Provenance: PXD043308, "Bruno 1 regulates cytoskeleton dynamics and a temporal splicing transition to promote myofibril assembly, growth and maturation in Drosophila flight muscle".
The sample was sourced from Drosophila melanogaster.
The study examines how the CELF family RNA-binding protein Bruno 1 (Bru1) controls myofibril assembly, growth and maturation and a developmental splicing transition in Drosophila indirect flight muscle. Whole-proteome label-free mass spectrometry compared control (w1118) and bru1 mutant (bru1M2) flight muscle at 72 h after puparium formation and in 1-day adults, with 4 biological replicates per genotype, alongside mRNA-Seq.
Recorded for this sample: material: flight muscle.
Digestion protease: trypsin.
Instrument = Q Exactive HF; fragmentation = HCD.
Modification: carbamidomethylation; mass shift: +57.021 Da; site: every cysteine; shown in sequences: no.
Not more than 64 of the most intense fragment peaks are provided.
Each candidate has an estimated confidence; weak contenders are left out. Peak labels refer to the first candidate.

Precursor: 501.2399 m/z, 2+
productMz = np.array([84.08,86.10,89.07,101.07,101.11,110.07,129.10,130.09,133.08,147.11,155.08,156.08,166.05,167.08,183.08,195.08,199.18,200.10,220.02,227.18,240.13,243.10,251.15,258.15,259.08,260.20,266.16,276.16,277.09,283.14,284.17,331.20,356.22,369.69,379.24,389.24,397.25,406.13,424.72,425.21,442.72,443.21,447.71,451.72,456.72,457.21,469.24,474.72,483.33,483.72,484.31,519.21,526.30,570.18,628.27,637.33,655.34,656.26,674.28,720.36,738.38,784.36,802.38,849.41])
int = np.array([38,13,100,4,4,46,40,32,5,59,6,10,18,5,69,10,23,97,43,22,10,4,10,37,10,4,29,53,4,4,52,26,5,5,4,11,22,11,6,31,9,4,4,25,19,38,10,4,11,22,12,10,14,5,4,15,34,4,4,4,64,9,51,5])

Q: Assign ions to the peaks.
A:
- 84.08: imm(K-NH3)
- 86.10: imm(L/I)
- 101.07: imm(Q)
- 101.11: imm(K)
- 110.07: imm(H)
- 129.10: y1-H2O
- 130.09: y1-NH3
- 147.11: y1
- 183.08: b2-NH3
- 200.10: b2
- 251.15: LH internal
- 259.08: M(ox)E-H2O internal
- 266.16: y2-H2O
- 277.09: M(ox)E internal
- 283.14: b3-CH4SO
- 284.17: y2
- 379.24: y3-H2O
- 397.25: y3
- 406.13: M(ox)EE internal
- 456.72: y7-H2O^2+
- 457.21: y7-NH3^2+
- 469.24: parent-CH4SO^2+
- 519.21: M(ox)EEL internal
- 526.30: y4
- 637.33: y5-H2O
- 655.34: y5
- 738.38: y6-CH4SO
- 802.38: y6

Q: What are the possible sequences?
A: {"AQM(ox)EELHK": 0.99}

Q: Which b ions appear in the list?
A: b2.

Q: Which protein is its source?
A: Mitochondrial import receptor subunit TOM22 homolog (mge, Q9VZL1), residues 114 to 121.